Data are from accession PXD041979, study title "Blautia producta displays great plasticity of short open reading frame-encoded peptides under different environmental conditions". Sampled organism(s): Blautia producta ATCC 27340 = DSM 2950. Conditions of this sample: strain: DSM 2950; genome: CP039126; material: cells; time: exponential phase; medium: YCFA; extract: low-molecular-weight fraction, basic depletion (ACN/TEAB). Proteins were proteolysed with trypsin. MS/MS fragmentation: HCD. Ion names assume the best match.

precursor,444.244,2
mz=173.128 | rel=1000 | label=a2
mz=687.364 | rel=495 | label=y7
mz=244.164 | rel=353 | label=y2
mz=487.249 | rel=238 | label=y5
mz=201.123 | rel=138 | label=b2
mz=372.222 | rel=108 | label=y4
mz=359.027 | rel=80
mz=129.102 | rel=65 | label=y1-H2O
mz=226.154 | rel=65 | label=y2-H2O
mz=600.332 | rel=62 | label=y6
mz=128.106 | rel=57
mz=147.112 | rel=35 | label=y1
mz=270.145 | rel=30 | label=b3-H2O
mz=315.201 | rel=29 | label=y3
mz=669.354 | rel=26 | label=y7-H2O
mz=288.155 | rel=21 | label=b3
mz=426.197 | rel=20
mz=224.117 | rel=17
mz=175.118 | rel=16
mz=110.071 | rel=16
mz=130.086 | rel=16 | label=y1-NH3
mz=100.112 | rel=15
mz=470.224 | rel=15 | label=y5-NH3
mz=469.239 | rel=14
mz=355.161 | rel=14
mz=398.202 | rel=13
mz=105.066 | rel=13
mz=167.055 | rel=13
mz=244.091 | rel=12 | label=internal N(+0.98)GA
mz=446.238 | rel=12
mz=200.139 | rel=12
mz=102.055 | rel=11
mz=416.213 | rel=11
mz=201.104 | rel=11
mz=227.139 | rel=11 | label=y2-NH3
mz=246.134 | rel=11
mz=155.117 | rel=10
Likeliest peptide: SISLN(+0.98)GAPK
Posterior probability: 0.99
Other candidates: none close
Modifications: deamidation on N5
Chemical formula: C38H66N10O14
Backbone bonds with an ion: 7 of 8
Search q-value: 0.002
Protein match: PTS transporter subunit EIIA (GXM18_13175, A0ABX6JC24)
Protein positions: 11-19
Protein's organism: Blautia producta
Neutral mass: 886.473 Da
Residues whose order the peaks leave open: S1-I2